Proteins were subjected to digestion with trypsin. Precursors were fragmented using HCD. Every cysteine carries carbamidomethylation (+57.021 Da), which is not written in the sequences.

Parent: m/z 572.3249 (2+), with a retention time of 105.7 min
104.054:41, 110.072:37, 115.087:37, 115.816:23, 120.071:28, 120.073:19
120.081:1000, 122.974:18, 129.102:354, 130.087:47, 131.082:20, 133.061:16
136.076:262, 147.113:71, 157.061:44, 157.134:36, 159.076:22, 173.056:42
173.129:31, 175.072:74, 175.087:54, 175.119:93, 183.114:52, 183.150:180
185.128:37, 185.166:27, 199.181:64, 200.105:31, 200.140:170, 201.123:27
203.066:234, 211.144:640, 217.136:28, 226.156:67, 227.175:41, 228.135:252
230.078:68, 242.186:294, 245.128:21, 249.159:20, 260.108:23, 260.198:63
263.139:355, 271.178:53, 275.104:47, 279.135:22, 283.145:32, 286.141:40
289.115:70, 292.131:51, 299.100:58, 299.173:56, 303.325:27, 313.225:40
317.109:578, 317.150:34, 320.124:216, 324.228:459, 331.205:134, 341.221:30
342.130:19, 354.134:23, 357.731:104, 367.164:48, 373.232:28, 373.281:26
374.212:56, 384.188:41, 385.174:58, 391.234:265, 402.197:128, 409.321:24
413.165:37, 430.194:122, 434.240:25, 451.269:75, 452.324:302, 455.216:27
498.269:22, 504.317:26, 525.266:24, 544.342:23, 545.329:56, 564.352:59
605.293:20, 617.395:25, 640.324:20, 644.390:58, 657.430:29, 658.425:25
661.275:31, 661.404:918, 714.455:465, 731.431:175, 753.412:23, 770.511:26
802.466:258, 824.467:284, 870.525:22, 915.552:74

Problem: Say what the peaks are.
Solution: 263.139 is y2 +PF, 391.234 is y3 +K, 504.317 is y4 +I, 714.455 is y6 +PL, 357.731 is y6^2, 203.066 is b2 +SD, 317.109 is b3 +N, 430.194 is b4 +L, 640.324 is b6 +PL, 753.412 is b7 +I, 245.128 is y2-18, 374.212 is y3-17, 299.100 is b3-18, 413.165 is b4-17, 175.072 is a2, 289.115 is a3, 402.197 is a4, 324.228 is int. LPL, 452.324 is int. PLIK, 120.081 is immonium F

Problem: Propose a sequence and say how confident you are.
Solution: SDNLPLIKPF - 99%

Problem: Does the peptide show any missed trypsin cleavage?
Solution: No.

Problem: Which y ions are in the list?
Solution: y2, y3, y4 and y6.

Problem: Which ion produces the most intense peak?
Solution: The annotation at m/z 120.081 is immonium F, which stands for the immonium ion of phenylalanine.

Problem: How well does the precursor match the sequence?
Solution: Compared with the calculated m/z (572.3241), the error amounts to +1.5 ppm.